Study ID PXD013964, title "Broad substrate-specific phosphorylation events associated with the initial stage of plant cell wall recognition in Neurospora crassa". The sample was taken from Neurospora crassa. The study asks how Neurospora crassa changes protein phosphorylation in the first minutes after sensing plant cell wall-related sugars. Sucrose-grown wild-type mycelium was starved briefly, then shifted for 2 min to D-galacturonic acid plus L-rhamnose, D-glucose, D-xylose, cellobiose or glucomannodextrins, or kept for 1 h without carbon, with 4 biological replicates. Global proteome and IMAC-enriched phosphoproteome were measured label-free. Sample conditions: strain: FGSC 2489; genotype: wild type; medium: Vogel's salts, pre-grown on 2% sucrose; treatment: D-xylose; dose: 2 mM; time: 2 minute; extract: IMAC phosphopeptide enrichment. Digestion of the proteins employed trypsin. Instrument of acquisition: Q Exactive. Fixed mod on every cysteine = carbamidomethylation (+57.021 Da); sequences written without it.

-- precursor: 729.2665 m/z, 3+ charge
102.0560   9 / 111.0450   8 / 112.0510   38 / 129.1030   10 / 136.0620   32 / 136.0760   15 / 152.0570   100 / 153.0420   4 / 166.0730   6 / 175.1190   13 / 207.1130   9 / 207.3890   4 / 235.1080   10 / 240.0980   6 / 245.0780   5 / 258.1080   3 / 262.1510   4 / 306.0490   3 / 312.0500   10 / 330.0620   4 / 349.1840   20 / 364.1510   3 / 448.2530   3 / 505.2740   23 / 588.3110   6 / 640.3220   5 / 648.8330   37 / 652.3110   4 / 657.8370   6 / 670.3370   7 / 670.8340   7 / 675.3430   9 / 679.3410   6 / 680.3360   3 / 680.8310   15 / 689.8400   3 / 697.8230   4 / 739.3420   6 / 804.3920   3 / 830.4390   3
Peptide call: YAEQQGS(ph)DDEDESM(ox)GVSSR, probability 0.90; alternatively YAEQQGSDDEDES(ph)M(ox)GVSSR, probability 0.05
The peaks do not settle the modification site.
PTMs: phosphorylation on S7 and oxidation on M14; Calculated monoisotopic mass: 2184.7791 Da; Mass error: -0.6 ppm; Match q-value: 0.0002; From protein: Casein kinase II subunit beta-1 (ckb-1, Q8TG12); Residues: 285-303; Order not fixed by the main ion series: Y1-A2, Q4-E12
Peak labels, assuming the first:
imm(E)	102.0560
imm(Y)	136.0760
y1	175.1190
a2	207.1130
b2	235.1080
y2	262.1510
y3	349.1840
b3	364.1510
y4	448.2530
y5	505.2740
y6-CH4SO	588.3110
y6	652.3110
y7-CH4SO	675.3430
y7	739.3420
y8-CH4SO	804.3920